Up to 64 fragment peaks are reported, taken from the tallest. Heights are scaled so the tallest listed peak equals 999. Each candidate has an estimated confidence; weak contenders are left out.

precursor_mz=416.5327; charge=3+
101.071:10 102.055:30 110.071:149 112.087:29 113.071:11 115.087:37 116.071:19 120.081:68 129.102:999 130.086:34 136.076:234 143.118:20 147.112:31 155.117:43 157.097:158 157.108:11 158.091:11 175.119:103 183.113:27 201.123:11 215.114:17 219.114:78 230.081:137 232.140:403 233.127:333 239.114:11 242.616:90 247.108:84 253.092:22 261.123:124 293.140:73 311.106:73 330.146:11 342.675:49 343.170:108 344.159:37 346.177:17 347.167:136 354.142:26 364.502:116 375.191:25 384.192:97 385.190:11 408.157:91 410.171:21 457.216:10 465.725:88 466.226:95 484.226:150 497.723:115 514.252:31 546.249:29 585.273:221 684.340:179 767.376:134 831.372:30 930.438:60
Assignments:
a2	129.10
y2	232.14
int(PY-CO)	233.13
immonium Y	136.08
y5	585.27
y6	684.34
b2	157.10
y4	484.23
immonium H	110.07
y3	347.17
y7-CH4SO	767.38
int(PY)	261.12
y9 3+	364.50
y8 2+	497.72
y1	175.12
y8-CH4SO 2+ 13C	466.23
int(PYM[Oxidation])	408.16
y4 2+	242.62
y8-CH4SO 2+	465.73
int(YM[Oxidation])	311.11
y5 2+	293.14
y8-CH4SO	930.44
y6 2+	342.68
y9-CH4SO 2+	514.25
y7	831.37
immonium R-NH3	112.09
y9 2+	546.25
int(VT-H2O)	183.11
int(THD)	354.14
int(HD)	253.09
int(YM[Oxidation]V)	410.17
y2-NH3	215.11
int(TH)	239.11
y1-NH3	158.09
int(VT)	201.12
y1-H2O	157.11
Best match: GVPYM[Oxidation]VTHDGR
Match confidence: 0.99
Other candidates: none
Chemical formula: C53H82N16O17S
Monoisotopic mass: 1246.5765 Da
Explained intensity: 83%
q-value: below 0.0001
Protein's organism: Phaeocystis antarctica
Precursor neutral mass: 1246.576 Da

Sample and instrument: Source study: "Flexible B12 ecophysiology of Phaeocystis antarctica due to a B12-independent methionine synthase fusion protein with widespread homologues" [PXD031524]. Organism of origin: Phaeocystis antarctica. The digestion used trypsin. Run on Q Exactive.